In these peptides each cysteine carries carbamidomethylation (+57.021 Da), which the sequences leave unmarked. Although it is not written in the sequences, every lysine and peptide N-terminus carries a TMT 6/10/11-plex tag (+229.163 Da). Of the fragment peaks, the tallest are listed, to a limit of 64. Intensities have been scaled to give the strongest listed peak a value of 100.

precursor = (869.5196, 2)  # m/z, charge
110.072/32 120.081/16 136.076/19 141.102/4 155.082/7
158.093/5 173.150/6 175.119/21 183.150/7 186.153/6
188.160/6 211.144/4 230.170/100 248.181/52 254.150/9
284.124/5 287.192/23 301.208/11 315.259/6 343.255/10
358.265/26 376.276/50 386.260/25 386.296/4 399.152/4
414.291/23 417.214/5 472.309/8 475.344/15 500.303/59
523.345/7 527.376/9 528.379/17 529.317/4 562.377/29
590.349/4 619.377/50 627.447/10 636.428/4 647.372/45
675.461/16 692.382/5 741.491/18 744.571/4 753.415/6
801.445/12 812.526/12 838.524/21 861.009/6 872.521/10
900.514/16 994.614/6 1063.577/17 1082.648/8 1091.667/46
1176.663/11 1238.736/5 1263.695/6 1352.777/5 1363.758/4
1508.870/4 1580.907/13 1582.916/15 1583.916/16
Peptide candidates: {"GVNFPGVYLSVK": "99%"}
Modifications: only the fixed ones | Monoisotopic mass: 1737.0231 Da | Matched intensity: 64% | Bond coverage: 11 of 11 | Protein match: Pyruvate kinase (Synpcc7942_0098, Q31S39) | Residues: 163-174
Annotated peaks:
tag ion	230.170
b3	500.303
y1	376.276
a4	619.377
y8	1091.667
b4	647.372
y3	562.377
a2	358.265
b2	386.260
b1	287.192
y5	838.524
imm. Y	136.076
b8	1063.577
y4	675.461
b7	900.514
imm. F	120.081
y2	475.344
b6	801.445
b9	1176.663
a7	872.521
int(PGV)	254.150
a3	472.309
int(PG)	155.082
y7	994.614
p-NH3(2+)	861.009
b10	1263.695
int(PGVY)	417.214
y10	1352.777
y9	1238.736

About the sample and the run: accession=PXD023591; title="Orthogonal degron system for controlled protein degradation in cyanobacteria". Sample from Synechococcus elongatus PCC 7942 = FACHB-805. Experimental condition: strain: PCC 7942; method: TMT labelling, nanoLC-MS/MS Q Exactive HF-X, HCD DDA; mixed conditions: uninduced, 2 h induced, 4 h induced degron system (3 replicates each). Proteins were proteolysed with trypsin.